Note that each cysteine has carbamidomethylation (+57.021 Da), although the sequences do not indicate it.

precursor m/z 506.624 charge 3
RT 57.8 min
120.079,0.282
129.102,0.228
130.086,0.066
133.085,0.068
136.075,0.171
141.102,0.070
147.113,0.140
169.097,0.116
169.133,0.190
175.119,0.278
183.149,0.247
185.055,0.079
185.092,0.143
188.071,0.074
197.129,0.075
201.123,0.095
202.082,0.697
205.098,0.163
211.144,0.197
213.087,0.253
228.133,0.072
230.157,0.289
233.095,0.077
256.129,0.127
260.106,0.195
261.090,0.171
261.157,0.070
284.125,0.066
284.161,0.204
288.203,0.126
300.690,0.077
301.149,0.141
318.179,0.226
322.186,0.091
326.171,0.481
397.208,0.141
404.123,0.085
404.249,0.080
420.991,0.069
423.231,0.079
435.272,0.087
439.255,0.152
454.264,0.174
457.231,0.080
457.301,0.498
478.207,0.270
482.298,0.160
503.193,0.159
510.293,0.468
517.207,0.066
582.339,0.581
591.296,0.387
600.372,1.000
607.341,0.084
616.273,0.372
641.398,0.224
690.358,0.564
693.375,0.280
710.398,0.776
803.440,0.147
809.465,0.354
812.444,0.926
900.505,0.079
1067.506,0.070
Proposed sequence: APLDIPVPDPVKEK 99%
Chemical formula: C70H116N16O21
Matched intensity: 30%
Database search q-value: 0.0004
Observed mass: 1516.850 Da
Order taken from the database: A1-P2, L3-D4, P8-D9, P10-V11, K12-E13
Identified fragments:
120.079,0.282 "?"
129.102,0.228 "y1-18"
130.086,0.066 "y1-17"
133.085,0.068 "?"
136.075,0.171 "?"
141.102,0.070 "a2"
147.113,0.140 "y1"
169.097,0.116 "b2"
169.133,0.190 "?"
175.119,0.278 "?"
183.149,0.247 "?"
185.055,0.079 "?"
185.092,0.143 "?"
188.071,0.074 "?"
197.129,0.075 "?"
201.123,0.095 "?"
202.082,0.697 "?"
205.098,0.163 "?"
211.144,0.197 "?"
213.087,0.253 "?"
228.133,0.072 "?"
230.157,0.289 "?"
233.095,0.077 "?"
256.129,0.127 "?"
260.106,0.195 "?"
261.090,0.171 "?"
261.157,0.070 "?"
284.125,0.066 "?"
284.161,0.204 "?"
288.203,0.126 "?"
300.690,0.077 "y5^2"
301.149,0.141 "?"
318.179,0.226 "?"
322.186,0.091 "?"
326.171,0.481 "internal-PLD"
397.208,0.141 "b4"
404.123,0.085 "?"
404.249,0.080 "y3"
420.991,0.069 "?"
423.231,0.079 "?"
435.272,0.087 "?"
439.255,0.152 "internal-PLDI"
454.264,0.174 "internal-PVKE"
457.231,0.080 "?"
457.301,0.498 "?"
478.207,0.270 "?"
482.298,0.160 "a5"
503.193,0.159 "?"
510.293,0.468 "b5"
517.207,0.066 "?"
582.339,0.581 "?"
591.296,0.387 "?"
600.372,1.000 "y5"
607.341,0.084 "b6"
616.273,0.372 "?"
641.398,0.224 "?"
690.358,0.564 "?"
693.375,0.280 "?"
710.398,0.776 "?"
803.440,0.147 "?"
809.465,0.354 "?"
812.444,0.926 "y7"
900.505,0.079 "?"
1067.506,0.070 "?"

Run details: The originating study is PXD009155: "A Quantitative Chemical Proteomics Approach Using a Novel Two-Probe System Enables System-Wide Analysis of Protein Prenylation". Species in the dataset: Homo sapiens and Mus musculus. The digest was prepared with trypsin. Tandem mass spectra were obtained on Q Exactive.